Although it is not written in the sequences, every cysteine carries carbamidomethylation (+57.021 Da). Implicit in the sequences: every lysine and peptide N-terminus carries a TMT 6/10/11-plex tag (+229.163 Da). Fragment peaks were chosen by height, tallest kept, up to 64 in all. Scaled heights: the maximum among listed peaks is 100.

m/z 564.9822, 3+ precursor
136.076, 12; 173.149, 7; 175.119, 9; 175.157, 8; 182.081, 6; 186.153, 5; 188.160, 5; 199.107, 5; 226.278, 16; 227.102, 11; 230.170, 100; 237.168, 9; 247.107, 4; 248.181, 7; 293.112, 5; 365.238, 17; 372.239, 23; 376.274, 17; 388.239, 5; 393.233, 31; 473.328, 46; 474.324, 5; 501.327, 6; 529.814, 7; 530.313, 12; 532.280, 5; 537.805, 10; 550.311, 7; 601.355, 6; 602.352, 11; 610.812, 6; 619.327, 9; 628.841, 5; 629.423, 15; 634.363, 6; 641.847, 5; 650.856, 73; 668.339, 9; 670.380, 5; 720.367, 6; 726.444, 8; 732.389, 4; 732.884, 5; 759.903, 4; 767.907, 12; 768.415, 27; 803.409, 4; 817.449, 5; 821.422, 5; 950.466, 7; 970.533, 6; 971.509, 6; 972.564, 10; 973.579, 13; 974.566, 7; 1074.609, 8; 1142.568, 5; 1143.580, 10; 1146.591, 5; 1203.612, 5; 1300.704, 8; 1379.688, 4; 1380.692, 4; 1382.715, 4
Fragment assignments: 376.274 [y1 +K] | 473.328 [y2 +P] | 237.168 [y2++] | 629.423 [y3 +R] | 372.239 [y5++ +GG] | 1074.609 [y8 +TTE] | 537.805 [y8++] | 1300.704 [y10 +PE] | 650.856 [y10++] | 393.233 [b1 +Y] | 619.327 [b3 +PE] | 821.422 [b5 +TT] | 950.466 [b6 +E] | 610.812 [b9++ +GGR] | 726.444 [y5-NH3] | 641.847 [y10-H2O++] | 803.409 [b5-H2O] | 365.238 [a1] | 199.107 [PE-CO internal] | 227.102 [PE internal] | 136.076 [immonium Y] | 230.170 [intact tag]
Putative peptide: YPETTEGGRPK
Confidence: confident, 99%
Modifications: only the fixed ones
Formula: C69[13C]8H123N17[15N]2O23
Precursor mass error: -0.0 ppm
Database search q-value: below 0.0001
Protein: DNA-directed RNA polymerase II subunit RPB1 (POLR2A, P24928)
Species: Homo sapiens
Observed mass: 1691.925 Da
Residues the ladder does not order: P2-E3

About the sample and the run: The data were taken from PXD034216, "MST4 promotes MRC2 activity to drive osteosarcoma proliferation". Sampled organism(s): Homo sapiens. The sample: strain: SaOS-2; material: osteosarcoma cells; tmt mix: MST4 overexpression and empty vector control, three replicates each. The digest was prepared with trypsin. Mass spectrometer Orbitrap Fusion, fragmentation HCD.